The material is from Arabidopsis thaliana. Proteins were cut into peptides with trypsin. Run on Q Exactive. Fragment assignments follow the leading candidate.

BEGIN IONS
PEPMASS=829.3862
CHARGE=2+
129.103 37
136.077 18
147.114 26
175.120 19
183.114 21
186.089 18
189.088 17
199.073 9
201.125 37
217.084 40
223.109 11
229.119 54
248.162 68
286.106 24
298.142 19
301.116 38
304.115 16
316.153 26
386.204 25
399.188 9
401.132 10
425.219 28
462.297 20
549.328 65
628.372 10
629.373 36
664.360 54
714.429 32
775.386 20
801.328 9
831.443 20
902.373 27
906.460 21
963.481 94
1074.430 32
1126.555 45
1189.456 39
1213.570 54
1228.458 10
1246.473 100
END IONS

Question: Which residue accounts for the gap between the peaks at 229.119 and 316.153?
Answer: The gap equals 87.034 and corresponds to serine (S), which has a residue mass of 87.032.

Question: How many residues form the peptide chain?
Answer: The peptide has 15 residues.

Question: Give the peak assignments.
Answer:
129.103  y1-H2O
136.077  Imm-Y
147.114  y1
189.088  int. ST
199.073  int. SE-H2O
201.125  a2
217.084  int. SE
229.119  b2
248.162  y2
286.106  int. SES-H2O
298.142  b3-H2O
304.115  int. SES
316.153  b3
462.297  y4
549.328  y5
664.360  y6
775.386  y7-NH3
906.460  y8
963.481  y9
1126.555  y10
1213.570  y11

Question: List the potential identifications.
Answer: LDSESYGNQN[+0.9840]STITK
P(correct): 98%

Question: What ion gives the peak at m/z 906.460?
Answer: The ion at m/z 906.460 is y8, corresponding to the last 8 residues (NQNSTITK), charge 1+.